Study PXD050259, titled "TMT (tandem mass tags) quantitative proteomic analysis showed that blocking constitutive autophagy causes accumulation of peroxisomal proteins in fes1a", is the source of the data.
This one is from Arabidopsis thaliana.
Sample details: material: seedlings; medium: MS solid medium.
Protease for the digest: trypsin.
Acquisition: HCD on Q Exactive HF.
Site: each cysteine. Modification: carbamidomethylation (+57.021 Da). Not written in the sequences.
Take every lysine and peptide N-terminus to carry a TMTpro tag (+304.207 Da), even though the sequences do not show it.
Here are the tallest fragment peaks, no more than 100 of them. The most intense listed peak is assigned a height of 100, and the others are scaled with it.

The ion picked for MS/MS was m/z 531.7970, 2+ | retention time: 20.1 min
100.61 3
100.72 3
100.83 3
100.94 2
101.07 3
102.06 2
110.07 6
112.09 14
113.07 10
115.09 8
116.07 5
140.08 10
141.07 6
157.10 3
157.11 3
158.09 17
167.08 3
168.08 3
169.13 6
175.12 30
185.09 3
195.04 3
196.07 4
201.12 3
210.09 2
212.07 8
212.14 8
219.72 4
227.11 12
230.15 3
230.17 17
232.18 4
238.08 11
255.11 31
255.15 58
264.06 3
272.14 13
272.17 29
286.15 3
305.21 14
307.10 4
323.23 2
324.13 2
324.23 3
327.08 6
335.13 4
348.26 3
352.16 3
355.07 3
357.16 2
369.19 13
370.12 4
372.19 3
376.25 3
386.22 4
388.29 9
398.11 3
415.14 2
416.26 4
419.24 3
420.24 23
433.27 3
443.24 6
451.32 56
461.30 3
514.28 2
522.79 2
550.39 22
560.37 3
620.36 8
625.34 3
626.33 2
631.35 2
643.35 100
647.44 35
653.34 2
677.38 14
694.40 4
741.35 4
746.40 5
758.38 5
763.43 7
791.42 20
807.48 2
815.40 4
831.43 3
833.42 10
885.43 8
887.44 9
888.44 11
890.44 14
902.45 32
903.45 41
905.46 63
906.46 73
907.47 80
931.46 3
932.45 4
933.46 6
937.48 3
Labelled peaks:
ion	m/z
y1	175.12
y2	272.17
y3	386.22
y4	443.24
y6	643.35
b1	420.24
b3	620.36
b4	677.38
b5	791.42
y1-H2O	157.11
y1-NH3	158.09
y2-NH3	255.15
y3-NH3	369.19
y6-H2O	625.34
y6-NH3	626.33
a5	763.43
parent-H2O^2	522.79
internal-ISGN	372.19
imm R-NH3	112.09
intact tag	305.21
Assignment: DISGNPR (0.95)
Chemical formula: C38[13C]7H76N12[15N]2O15 | Monoisotopic mass: 1061.5790 Da | Precursor mass error: +0.4 ppm | Share of listed intensity explained: 32% | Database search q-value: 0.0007 | Species: Arabidopsis thaliana